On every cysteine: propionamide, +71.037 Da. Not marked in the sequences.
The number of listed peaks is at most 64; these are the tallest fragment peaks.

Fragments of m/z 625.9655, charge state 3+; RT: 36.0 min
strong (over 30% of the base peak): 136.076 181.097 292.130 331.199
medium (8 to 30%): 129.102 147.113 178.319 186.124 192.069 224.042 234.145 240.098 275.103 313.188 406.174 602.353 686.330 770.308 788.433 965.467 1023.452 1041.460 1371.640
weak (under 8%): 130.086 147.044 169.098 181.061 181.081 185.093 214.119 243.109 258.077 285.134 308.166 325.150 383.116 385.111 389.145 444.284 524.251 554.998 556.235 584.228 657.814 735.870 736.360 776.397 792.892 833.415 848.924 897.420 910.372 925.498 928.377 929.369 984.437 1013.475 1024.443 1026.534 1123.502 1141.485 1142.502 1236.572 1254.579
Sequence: YQNVGGGCTHWGTIPSK, 99%
Formula: C82H122N24O25S; Theoretical neutral mass: 1874.8734 Da; Intensity explained: 62%; Bonds covered: 12 of 16; Stretches of unproven order: Y1-Q2, G6-C8, G12-T13
Peak labels:
ion	m/z
y1-H2O+	129.102
y1-NH3+	130.086
immonium Y	136.076
y1+	147.113
internal-PS	185.093
internal-NV-CO	186.124
internal-NV	214.119
y2+	234.145
internal-QN	243.109
b2-NH3+	275.103
b2+	292.130
y3-H2O+	313.188
y3+	331.199
b3-NH3+	389.145
b3+	406.174
y4+	444.284
y6+	602.353
y12++	657.814
y13++	686.330
y14++	735.870
y7+	788.433
y15++	792.892
y8+	925.498
y9+	1026.534
y13+	1371.640

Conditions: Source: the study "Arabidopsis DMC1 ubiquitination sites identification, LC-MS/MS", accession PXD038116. Cleaved with trypsin. Spectra were acquired on Orbitrap Fusion Lumos.